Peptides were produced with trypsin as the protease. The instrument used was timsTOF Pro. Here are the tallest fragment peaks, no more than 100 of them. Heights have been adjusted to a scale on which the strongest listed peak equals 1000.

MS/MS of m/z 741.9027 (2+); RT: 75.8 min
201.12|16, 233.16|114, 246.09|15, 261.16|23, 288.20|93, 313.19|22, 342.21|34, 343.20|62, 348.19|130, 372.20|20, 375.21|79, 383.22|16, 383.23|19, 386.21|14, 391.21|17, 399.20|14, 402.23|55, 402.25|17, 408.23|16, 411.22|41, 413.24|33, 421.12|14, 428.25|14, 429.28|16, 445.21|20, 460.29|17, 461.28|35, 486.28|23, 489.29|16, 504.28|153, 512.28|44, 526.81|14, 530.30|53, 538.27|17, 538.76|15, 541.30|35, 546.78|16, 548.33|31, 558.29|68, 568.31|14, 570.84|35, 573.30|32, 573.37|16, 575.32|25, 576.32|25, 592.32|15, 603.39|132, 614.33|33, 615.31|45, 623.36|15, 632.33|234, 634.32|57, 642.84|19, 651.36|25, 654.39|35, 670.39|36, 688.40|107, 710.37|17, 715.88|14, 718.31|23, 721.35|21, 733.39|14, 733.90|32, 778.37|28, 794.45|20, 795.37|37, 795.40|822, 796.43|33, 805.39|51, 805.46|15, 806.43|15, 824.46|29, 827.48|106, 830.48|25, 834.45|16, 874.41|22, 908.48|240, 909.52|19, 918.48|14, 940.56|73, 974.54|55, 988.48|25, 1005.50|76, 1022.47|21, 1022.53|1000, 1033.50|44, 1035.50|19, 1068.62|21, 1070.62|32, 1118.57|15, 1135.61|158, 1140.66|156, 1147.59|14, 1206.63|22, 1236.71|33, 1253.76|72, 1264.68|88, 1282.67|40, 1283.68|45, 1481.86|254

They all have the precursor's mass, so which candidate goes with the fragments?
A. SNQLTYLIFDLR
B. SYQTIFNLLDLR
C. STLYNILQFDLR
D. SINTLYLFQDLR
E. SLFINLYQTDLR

E

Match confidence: 99%
Peak identities: {"y8": 1022.53, "y6": 795.40, "y7": 908.48, "y5": 632.33, "y9": 1135.61, "y4": 504.28, "b3": 348.19, "b6": 688.40, "y2": 288.20, "y10-H2O": 1264.68, "internal-FIN": 375.21, "y8-NH3": 1005.50, "b5-NH3": 558.29, "y5-NH3": 615.31, "y10 iso1": 1283.68, "y10": 1282.67, "b6-H2O": 670.39, "b4": 461.28, "y5-H2O": 614.33, "y6-NH3": 778.37, "b5": 575.32, "b7-NH3": 834.45, "y9-NH3": 1118.57, "y3-NH3": 386.21, "precursor-NH3++": 733.39, "y9++": 568.31}
Likely interfering peptide: DILAQISHPFIVK, charge 2, m/z 740.93; its peaks: b4 413.24, b5 541.30, y5 603.39, b6 654.39, y7 827.48, y8 940.56, y9 1068.62